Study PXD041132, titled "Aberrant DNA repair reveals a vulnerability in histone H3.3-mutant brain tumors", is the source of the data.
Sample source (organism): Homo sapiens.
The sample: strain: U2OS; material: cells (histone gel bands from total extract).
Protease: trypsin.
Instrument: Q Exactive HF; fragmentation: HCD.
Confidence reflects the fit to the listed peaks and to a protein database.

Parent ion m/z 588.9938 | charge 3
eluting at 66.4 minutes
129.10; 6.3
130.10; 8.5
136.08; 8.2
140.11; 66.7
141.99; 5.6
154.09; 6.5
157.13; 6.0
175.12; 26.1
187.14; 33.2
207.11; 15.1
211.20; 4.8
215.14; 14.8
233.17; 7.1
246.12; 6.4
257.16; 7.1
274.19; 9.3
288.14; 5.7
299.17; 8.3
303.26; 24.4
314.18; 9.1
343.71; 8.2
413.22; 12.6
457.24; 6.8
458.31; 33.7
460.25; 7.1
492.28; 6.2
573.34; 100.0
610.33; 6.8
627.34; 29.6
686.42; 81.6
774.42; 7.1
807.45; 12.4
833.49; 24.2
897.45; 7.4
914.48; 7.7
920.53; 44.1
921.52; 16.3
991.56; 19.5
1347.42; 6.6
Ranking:
#1 TLNNK(prop)FASFIDK(prop)VR - 90%
Mods: propionylation on K5 and propionylation on K12
Elemental formula: C81H129N21O23
Theoretical neutral mass: 1763.9570 Da
Error: +1.4 ppm
Share of listed intensity explained: 66%
Cleavages seen: 10 of 13
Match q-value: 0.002
Neutral mass: 1763.960 Da
Order not fixed by the main ion series: T1-L2, N3-K5
Labelled peaks:
129.10; 6.3 "n/a"
130.10; 8.5 "n/a"
136.08; 8.2 "n/a"
140.11; 66.7 "n/a"
141.99; 5.6 "n/a"
154.09; 6.5 "n/a"
157.13; 6.0 "n/a"
175.12; 26.1 "y1"
187.14; 33.2 "a2"
207.11; 15.1 "n/a"
211.20; 4.8 "n/a"
215.14; 14.8 "b2"
233.17; 7.1 "n/a"
246.12; 6.4 "n/a"
257.16; 7.1 "y2-NH3"
274.19; 9.3 "y2"
288.14; 5.7 "n/a"
299.17; 8.3 "int. NK(prop)"
303.26; 24.4 "n/a"
314.18; 9.1 "b5(2+)"
343.71; 8.2 "y5(2+)"
413.22; 12.6 "n/a"
457.24; 6.8 "n/a"
458.31; 33.7 "y3"
460.25; 7.1 "n/a"
492.28; 6.2 "n/a"
573.34; 100.0 "y4"
610.33; 6.8 "b5-NH3"
627.34; 29.6 "b5"
686.42; 81.6 "y5"
774.42; 7.1 "b6"
807.45; 12.4 "n/a"
833.49; 24.2 "y6"
897.45; 7.4 "n/a"
914.48; 7.7 "b8-H2O"
920.53; 44.1 "y7"
921.52; 16.3 "n/a"
991.56; 19.5 "y8"
1347.42; 6.6 "n/a"